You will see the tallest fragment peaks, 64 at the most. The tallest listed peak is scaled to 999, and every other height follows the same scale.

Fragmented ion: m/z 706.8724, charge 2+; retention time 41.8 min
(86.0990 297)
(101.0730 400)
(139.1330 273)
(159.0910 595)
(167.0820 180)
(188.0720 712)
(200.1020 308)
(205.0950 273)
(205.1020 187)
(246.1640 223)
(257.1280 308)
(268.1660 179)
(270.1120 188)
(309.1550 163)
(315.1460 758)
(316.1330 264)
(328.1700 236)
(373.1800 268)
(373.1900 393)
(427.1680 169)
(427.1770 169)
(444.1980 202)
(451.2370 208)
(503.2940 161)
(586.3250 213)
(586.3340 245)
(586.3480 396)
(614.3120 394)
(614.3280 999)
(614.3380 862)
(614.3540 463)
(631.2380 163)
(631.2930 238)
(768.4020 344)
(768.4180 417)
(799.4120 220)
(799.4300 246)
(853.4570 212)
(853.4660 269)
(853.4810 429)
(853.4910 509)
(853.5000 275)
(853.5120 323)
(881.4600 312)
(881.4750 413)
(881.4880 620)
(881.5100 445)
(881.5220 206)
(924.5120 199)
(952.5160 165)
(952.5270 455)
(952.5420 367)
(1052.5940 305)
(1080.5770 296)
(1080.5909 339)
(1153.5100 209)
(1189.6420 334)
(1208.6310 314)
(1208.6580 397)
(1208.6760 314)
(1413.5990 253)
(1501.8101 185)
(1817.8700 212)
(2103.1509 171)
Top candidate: SERLQPGIAQQW
Confidence: near certain
Error: +6.7 ppm | Explained intensity: 30% | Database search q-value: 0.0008 | Species: Homo sapiens | Observed mass: 1411.730 Da
Ions assigned: 86.0990 is imm(L/I) | 159.0910 is imm(W) | 205.0950 is y1 | 268.1660 is PGI internal | 315.1460 is y2-H2O | 316.1330 is y2-NH3 | 373.1800 is b3 | 586.3250 is a5 | 614.3280 is b5 | 768.4020 is b7 | 799.4120 is y7 | 853.4910 is a8 | 881.4880 is b8 | 952.5160 is b9 | 1080.5770 is b10 | 1208.6310 is b11

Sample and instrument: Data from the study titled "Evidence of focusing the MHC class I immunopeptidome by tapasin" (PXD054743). The analysed material came from Homo sapiens. Experimental condition: strain: LCL 721.220; material: B-lymphoblast cell line; genotype: HLA-B*44:02 with tapasin; extract: MHC class I immunoaffinity purified peptides, acid eluted; fraction: 7. Prep note: protease digestion skipped. Run on TripleTOF 5600.